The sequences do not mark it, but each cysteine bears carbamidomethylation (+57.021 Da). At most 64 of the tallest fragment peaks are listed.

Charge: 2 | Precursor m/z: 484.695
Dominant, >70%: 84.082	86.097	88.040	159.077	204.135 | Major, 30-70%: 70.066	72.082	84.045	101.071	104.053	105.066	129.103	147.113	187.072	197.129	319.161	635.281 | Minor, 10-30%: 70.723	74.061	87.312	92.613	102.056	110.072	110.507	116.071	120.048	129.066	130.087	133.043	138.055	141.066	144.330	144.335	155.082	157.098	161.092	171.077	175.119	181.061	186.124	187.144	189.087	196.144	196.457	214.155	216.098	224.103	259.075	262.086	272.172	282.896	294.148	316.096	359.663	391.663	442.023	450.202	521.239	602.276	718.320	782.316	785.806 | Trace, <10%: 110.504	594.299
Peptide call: DAM[Oxidation]NAMN[Deamidated]GK [very high]
Modifications: oxidation on M3 and deamidation on N7 | Formula: C36H61N11O16S2 | Calculated mass: 967.3739 Da | Bond coverage: 7 of 8 | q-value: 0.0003 | Source protein: Cold inducible RNA binding protein a (cirbpa, A0A671WTP3) | Species: Sparus aurata | Order taken from the database: D1-A2
Identified fragments:
84.082,K-NH3 immonium
88.040,a1
104.053,M immonium
129.103,y1-H2O
130.087,y1-NH3
147.113,y1
159.077,a2
186.124,y2-H2O
187.072,b2
204.135,y2
316.096,b3-H2O
319.161,y3
359.663,y7-CH4SO++
391.663,y7++
450.202,y4
521.239,y5
635.281,y6
718.320,y7-CH4SO
782.316,y7

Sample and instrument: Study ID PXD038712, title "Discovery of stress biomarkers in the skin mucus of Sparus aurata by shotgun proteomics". This sample is of Sparus aurata origin. Sample conditions: material: skin mucus; treatment: hypoxia. Protein digestion was performed with trypsin. These spectra were measured on Q Exactive.